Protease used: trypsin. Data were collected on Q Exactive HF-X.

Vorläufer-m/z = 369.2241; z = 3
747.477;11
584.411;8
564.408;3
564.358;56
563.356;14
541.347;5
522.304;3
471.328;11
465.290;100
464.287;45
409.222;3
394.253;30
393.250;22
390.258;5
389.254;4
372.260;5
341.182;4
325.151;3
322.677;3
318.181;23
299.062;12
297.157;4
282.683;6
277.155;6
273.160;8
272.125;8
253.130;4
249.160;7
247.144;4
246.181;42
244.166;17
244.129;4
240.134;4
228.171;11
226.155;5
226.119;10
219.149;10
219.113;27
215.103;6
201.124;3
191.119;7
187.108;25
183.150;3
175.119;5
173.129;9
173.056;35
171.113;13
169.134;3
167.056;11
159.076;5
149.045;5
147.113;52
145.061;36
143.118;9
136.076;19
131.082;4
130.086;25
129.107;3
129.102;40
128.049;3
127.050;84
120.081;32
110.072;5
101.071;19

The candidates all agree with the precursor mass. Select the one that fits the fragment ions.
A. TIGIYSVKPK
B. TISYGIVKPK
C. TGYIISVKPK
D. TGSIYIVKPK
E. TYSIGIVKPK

The answer is D. The counts of b and y ions that match are 4 for A, 5 for B, 5 for C, 7 for D and 5 for E.

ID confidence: almost certain
Fragment annotation:
147.113: y1+
244.166: y2+
372.260: y3+
471.328: y4+
584.411: y5+
747.477: y6+
159.076: b2+
129.102: y1-H2O+
130.086: y1-NH3+
226.155: y2-H2O+
465.290: y8-H2O++
341.182: b4-H2O+
131.082: a2+
136.076: imm. Y